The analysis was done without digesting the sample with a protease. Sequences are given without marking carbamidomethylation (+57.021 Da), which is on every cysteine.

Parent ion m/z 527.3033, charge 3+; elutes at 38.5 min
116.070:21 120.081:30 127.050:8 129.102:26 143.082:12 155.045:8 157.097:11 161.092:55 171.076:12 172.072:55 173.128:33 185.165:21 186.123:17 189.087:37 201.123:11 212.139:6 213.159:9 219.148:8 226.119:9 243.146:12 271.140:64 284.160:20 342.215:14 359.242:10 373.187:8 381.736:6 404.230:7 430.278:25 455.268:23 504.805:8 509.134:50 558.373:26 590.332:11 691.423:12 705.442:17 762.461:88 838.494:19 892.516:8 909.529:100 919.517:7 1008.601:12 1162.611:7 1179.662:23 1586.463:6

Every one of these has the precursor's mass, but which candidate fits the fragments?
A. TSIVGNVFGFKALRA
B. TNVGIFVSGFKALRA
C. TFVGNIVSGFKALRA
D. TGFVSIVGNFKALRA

It's A: TSIVGNVFGFKALRA. b and y ions that find a matching peak: 13 for A, 6 for B, 6 for C and 4 for D.

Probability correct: 99%
Identified fragments: F immonium 120.081, int(VG-28) 129.102, int(VG) 157.097, a2 161.092, b2-18 171.076, int(GN) 172.072, int(SI-28) 173.128, int(IV-28) 185.165, b2 189.087, int(SI) 201.123, int(IV) 213.159, int(VGN) 271.140, b3-18 284.160, y3-17 342.215, y3 359.242, y7^2+ 381.736, int(GFKA) 404.230, y4 430.278, y8^2+ 455.268, y9^2+ 504.805, y5 558.373, y11^2+ 590.332, y6 705.442, y7 762.461, y8-17 892.516, y8 909.529, y9 1008.601, y11 1179.662